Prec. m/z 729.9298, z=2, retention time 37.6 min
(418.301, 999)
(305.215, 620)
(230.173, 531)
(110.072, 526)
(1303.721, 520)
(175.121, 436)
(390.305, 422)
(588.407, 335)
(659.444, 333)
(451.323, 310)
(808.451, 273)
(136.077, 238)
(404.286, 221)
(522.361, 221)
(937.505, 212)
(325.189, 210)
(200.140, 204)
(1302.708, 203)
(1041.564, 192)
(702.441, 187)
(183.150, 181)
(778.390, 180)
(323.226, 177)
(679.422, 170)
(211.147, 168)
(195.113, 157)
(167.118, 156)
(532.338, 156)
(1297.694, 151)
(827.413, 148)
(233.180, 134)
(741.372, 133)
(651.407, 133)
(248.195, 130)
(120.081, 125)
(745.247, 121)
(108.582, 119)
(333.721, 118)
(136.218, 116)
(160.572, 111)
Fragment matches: y1 +K[+304.2071] at 451.323, y2 +A at 522.361, y3 +E at 651.407, y6 +NFE at 1041.564, b1 +[+304.2071]-L at 418.301, b2 +N at 532.338, b3 +F at 679.422, b4 +E at 808.451, b5 +E at 937.505, a1 at 390.305, imm(F) at 120.081, cleaved tag at 305.215
Best match: [+304.2071]-LNFEEAK[+304.2071] - 98%
Modifications: a TMTpro tag on the N-terminus and a TMTpro tag on K7 | Calculated monoisotopic mass: 1457.8375 Da | Backbone bonds with an ion: 6 of 6 | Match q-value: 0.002 | From protein: Layilin (Layn, Q8C351) | Position in protein: 62-68 | Species: Mus musculus | Observed mass: 1457.845 Da | Order not shown by the fragments: none

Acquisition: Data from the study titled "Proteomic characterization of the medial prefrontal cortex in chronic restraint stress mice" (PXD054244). The sample is from Mus musculus. The digesting enzyme was trypsin. Instrument = Orbitrap Fusion Lumos.